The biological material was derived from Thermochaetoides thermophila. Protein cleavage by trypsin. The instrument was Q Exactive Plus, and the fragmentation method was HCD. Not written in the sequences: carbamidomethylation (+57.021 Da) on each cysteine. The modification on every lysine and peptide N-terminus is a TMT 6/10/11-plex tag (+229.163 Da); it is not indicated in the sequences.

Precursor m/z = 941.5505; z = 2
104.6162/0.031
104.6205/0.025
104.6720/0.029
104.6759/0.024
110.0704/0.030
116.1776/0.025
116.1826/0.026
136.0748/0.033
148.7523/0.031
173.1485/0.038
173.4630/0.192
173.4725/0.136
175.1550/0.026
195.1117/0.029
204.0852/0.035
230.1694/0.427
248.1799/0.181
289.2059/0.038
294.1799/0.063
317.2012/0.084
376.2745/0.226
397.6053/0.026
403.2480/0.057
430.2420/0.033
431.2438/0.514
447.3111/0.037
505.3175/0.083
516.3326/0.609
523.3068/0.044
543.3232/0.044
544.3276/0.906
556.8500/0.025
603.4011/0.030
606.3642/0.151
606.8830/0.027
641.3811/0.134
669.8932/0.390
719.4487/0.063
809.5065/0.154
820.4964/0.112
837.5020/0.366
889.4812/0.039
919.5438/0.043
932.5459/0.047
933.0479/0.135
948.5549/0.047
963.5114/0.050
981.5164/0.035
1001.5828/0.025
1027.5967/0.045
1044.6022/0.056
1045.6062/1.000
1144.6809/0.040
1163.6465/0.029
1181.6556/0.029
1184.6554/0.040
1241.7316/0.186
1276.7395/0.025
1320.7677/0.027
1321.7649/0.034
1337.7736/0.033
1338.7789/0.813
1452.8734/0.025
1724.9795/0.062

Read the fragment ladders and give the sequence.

Converting the precursor at m/z 941.5505 (2+) to neutral mass gives 1881.086 Da.

y ladder (C-terminus first), start = water + proton (19.018):
y1 376.2745: +357.2567 = K(+229.16)
y2 505.3175: +129.0430 = E
y3 606.3642: +101.0467 = T
y4 719.4487: +113.0845 = L/I
y5 820.4964: +101.0477 = T
y6 948.5549: +128.0585 = Q
y7 1045.6062: +97.0513 = P
y8 1144.6809: +99.0747 = V
y9 1241.7316: +97.0507 = P
y10 1338.7789: +97.0473 = P
The gap from the last y ion to the whole peptide (MH+) is 543.31, which corresponds to a mass that would fit Q + W, after taking off the terminal +229.16

The b-ion series, read from the N-terminus, with a start of 1.007 (one proton):
b1 317.2012: +316.1939 = S with the terminal +229.16
b2 431.2438: +114.0426 = N
b3 544.3276: +113.0838 = L/I
b4 641.3811: +97.0535 = P
b6 837.5020: +196.1209 = a mass that would fit P + V
b? 1276.7395: +439.2375 = a gap, not read here
MH+ less water exceeds the last b ion by 587.34, corresponding to a gap, not read here

The matched sequence, SNLPPVPQTLTEK, has a theoretical mass of 1881.098 Da. The masses do not tell L from I, so that choice is not read from the ladders.

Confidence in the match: near certain
What each peak is:
m/z 376.2745: y1 +K
m/z 505.3175: y2 +E
m/z 606.3642: y3 +T
m/z 719.4487: y4 +L
m/z 820.4964: y5 +T
m/z 948.5549: y6 +Q
m/z 1045.6062: y7 +P
m/z 523.3068: y7 2+
m/z 1144.6809: y8 +V
m/z 1241.7316: y9 +P
m/z 1338.7789: y10 +P
m/z 669.8932: y10 2+
m/z 317.2012: b1 +S
m/z 431.2438: b2 +N
m/z 544.3276: b3 +L
m/z 641.3811: b4 +P
m/z 837.5020: b6 +PV
m/z 1276.7395: b10
m/z 1027.5967: y7-H2O
m/z 1320.7677: y10-H2O
m/z 1321.7649: y10-NH3
m/z 1044.6022: b8-H2O
m/z 289.2059: a1
m/z 403.2480: a2
m/z 516.3326: a3
m/z 809.5065: a6
m/z 932.5459: prec-H2O 2+
m/z 933.0479: prec-NH3 2+
m/z 195.1117: PP internal
m/z 294.1799: PPV internal
m/z 230.1694: intact tag